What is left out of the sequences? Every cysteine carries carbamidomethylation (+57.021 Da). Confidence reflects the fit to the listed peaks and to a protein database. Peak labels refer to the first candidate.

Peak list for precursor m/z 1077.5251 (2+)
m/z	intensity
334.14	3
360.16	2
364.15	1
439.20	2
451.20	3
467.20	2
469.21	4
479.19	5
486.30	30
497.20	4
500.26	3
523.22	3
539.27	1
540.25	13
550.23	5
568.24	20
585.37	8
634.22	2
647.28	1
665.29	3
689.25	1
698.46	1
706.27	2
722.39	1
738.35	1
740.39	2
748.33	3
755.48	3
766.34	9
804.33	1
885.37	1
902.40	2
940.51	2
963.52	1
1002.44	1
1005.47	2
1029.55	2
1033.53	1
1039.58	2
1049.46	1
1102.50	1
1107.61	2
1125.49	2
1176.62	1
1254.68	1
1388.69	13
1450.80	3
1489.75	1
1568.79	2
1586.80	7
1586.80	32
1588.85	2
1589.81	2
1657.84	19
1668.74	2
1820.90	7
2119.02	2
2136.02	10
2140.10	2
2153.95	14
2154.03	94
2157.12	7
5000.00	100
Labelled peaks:
y4: 486.30
y5 +V: 585.37
y6 +I: 698.46
y7 +G: 755.48
y9 +CN: 1029.55
y10 +F: 1176.62
y12 +PD: 1388.69
y13 +T: 1489.75
y14 +P: 1586.80
y15 +A: 1657.84
y16 +Y: 1820.90
b3 +EGF: 334.14
b4 +Y: 497.20
b5 +A: 568.24
b6 +P: 665.29
b7 +T: 766.34
b10 +PDF: 1125.49
b15: 1668.74
y14-H2O: 1568.79
b4-H2O: 479.19
b5-H2O: 550.23
b6-H2O: 647.28
b7-H2O: 748.33
a4: 469.21
a5: 540.25
a7: 738.35
parent: 2154.03
int(PDF): 360.16
int(GFYA): 439.20
Putative peptide: EGFYAPTPDFCNGIVPLTR
Confidence: 0.99
Next best: -
Elemental formula: C98H144N24O29S; Precursor error: +4.9 ppm; Intensity explained: 56%; Bond coverage: 11 of 18; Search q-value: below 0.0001; Measured neutral mass: 2153.036 Da; Order taken from the database: E1-F3, P8-D9, C11-N12, P16-R19

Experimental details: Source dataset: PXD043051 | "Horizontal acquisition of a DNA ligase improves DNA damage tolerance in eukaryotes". The sample analysed here came from Adineta vaga. The sample: material: whole animal soluble protein extract. Digestion: trypsin. Acquisition instrument: timsTOF Pro.